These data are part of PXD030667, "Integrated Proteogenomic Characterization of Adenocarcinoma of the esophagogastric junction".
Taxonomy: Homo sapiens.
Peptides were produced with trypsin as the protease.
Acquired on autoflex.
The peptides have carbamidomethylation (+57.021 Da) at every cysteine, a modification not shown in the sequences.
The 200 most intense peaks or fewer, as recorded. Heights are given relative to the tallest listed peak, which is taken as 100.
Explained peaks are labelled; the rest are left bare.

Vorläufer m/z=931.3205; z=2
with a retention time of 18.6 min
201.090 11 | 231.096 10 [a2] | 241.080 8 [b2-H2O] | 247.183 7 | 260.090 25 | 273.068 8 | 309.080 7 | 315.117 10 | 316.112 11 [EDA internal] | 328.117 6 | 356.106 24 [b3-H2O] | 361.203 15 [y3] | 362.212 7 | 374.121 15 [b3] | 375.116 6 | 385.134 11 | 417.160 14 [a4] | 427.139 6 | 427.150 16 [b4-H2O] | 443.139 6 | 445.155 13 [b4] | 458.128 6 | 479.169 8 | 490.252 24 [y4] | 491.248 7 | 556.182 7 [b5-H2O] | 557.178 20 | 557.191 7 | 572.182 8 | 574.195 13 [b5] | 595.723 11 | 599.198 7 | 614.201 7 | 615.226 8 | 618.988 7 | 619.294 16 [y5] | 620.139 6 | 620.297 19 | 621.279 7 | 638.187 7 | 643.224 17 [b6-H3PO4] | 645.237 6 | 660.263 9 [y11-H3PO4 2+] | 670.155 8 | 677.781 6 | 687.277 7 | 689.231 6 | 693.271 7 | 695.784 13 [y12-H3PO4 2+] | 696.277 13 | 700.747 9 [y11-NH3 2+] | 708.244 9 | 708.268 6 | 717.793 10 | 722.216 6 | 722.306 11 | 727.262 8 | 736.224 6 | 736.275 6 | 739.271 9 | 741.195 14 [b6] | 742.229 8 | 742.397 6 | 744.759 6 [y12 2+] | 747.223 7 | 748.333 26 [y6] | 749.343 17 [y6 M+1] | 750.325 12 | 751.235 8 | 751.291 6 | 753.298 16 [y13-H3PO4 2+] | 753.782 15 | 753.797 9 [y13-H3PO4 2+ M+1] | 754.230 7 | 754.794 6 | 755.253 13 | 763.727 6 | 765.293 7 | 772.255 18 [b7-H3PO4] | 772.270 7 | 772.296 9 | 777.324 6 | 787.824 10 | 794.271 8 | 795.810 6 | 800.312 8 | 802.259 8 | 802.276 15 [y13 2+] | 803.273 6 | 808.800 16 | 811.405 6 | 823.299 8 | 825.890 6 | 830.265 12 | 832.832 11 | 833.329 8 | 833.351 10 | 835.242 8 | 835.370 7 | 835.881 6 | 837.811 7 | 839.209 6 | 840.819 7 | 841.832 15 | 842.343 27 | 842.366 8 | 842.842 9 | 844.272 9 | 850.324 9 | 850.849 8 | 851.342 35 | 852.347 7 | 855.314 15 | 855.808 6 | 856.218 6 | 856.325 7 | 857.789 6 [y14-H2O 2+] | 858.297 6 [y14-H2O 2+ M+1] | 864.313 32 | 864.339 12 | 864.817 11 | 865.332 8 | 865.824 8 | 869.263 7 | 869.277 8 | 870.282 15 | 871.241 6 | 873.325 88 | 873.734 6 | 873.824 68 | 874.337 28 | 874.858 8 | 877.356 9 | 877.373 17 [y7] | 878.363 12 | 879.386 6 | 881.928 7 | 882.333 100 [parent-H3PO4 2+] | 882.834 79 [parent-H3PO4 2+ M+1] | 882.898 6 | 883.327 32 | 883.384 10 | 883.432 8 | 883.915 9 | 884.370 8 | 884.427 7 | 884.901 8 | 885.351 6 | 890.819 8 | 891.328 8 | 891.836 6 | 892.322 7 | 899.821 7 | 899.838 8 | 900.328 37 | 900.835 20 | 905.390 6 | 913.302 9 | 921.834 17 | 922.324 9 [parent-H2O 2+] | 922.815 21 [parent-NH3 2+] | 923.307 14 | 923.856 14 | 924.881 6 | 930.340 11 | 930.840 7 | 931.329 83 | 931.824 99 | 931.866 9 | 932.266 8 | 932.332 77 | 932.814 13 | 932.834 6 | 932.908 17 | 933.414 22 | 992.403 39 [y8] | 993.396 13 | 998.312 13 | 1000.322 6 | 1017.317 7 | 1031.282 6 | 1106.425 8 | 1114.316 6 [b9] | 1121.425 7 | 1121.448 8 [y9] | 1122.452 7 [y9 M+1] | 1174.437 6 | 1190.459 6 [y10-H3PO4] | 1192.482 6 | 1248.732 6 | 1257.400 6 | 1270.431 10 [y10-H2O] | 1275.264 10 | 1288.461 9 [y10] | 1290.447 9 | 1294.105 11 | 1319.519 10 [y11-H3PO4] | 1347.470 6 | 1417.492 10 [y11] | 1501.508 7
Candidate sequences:
1) EEDAES(ph)EDEEEEDVK [almost certain, 99%]
Modified residues: phosphorylation on S6
Chemical formula: C69H105N16O42P
Calculated mass: 1860.6310 Da
Explained intensity: 27%
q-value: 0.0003
Source protein: Nucleophosmin (NPM1, P06748)
Protein's organism: Homo sapiens
Specificity: one end was not made by the enzyme
Order not shown by the fragments: D13-K15